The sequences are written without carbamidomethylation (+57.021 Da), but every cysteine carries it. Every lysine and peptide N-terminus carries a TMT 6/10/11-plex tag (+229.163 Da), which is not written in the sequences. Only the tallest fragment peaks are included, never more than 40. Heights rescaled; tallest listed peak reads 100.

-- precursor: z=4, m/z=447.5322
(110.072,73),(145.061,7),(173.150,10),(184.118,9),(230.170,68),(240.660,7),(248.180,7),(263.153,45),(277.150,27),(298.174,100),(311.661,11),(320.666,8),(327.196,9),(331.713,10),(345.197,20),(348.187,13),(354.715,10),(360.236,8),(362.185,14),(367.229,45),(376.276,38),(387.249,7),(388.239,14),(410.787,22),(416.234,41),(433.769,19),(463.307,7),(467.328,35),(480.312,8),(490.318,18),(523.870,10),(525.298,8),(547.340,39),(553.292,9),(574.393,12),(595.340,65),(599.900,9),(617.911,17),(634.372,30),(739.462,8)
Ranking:
#1 DAHSTLLSKK, probability 0.99
Modified residues: only the fixed ones
Formula: C71[13C]12H142N17[15N]3O22
Calculated mass: 1786.0921 Da
Error: +4.2 ppm
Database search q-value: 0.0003
From protein: Nipsnap homolog 1 (Nipsnap1, A0A8I6ALY8)
Position in protein: 87-96
Organism: Rattus norvegicus
Fragment annotation:
(110.072,73) = immonium H,(145.061,7) = ?,(173.150,10) = ?,(184.118,9) = ?,(230.170,68) = whole tag,(240.660,7) = ?,(248.180,7) = ?,(263.153,45) = ?,(277.150,27) = b3++,(298.174,100) = ?,(311.661,11) = b4-H2O++,(320.666,8) = b4++,(327.196,9) = ?,(331.713,10) = ?,(345.197,20) = b1,(348.187,13) = ?,(354.715,10) = ?,(360.236,8) = ?,(362.185,14) = b5-H2O++,(367.229,45) = ?,(376.276,38) = y1,(387.249,7) = ?,(388.239,14) = a2,(410.787,22) = y3++,(416.234,41) = b2,(433.769,19) = ?,(463.307,7) = ?,(467.328,35) = y4++,(480.312,8) = ?,(490.318,18) = ?,(523.870,10) = y5++,(525.298,8) = a3,(547.340,39) = ?,(553.292,9) = b3,(574.393,12) = y6++,(595.340,65) = ?,(599.900,9) = ?,(617.911,17) = y7++,(634.372,30) = ?,(739.462,8) = ?

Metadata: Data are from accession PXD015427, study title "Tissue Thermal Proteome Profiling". The sample material stems from Rattus norvegicus. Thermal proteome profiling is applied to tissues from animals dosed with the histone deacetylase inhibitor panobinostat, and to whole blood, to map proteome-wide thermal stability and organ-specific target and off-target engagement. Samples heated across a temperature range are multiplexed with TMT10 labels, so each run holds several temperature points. Protease used: trypsin. Peptides were fragmented with HCD and the spectra were recorded on Q Exactive.